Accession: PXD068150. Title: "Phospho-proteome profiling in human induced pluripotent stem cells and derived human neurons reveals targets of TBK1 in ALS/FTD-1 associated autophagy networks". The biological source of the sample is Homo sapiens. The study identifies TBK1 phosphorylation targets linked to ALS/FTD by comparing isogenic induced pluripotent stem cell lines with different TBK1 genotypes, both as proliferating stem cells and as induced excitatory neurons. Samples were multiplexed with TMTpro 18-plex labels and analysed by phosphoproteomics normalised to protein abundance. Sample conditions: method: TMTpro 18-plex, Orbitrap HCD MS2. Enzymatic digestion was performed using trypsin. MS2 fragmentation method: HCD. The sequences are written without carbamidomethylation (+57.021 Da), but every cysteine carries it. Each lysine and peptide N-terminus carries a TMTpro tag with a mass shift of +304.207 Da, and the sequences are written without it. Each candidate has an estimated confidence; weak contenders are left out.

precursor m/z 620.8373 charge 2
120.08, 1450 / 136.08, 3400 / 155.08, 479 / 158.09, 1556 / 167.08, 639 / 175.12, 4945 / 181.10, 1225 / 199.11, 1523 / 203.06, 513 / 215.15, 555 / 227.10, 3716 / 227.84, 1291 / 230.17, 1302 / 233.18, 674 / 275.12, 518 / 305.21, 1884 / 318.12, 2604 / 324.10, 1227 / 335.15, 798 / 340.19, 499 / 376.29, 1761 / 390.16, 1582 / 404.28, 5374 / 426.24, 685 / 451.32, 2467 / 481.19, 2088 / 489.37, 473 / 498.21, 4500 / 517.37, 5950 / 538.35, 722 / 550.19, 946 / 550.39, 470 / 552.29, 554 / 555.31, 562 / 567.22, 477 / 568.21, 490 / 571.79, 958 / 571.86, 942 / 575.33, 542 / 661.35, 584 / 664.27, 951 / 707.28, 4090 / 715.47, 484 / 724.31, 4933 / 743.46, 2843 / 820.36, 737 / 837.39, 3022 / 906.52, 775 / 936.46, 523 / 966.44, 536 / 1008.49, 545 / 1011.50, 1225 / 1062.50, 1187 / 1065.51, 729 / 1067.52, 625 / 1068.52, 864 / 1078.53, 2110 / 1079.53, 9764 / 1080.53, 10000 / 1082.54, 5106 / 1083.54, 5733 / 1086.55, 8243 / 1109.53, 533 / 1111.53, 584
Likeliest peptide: VIPEYCR
Confidence in the match: 0.99
Modifications: only the fixed ones
Calculated mass: 1239.6606 Da
Explained intensity: 43%
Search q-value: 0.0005
Protein match: Coatomer subunit delta (ARCN1, P48444)
Position in protein: 89-95
Observed mass: 1239.660 Da
Residues the ladder does not order: P3-E4
Peaks accounted for: 517.37 = b2, 404.28 = b1, 175.12 = y1, 724.31 = y5, 498.21 = y3, 707.28 = y5-NH3, 136.08 = imm Y, 837.39 = y6, 743.46 = b4, 318.12 = y2-NH3, 481.19 = y3-NH3, 305.21 = whole tag, 376.29 = a1, 390.16 = int PEY, 158.09 = y1-NH3, 550.19 = int PEYC, 335.15 = y2, 906.52 = b5, 820.36 = y6-NH3, 340.19 = int IPE, 715.47 = a4, 489.37 = a2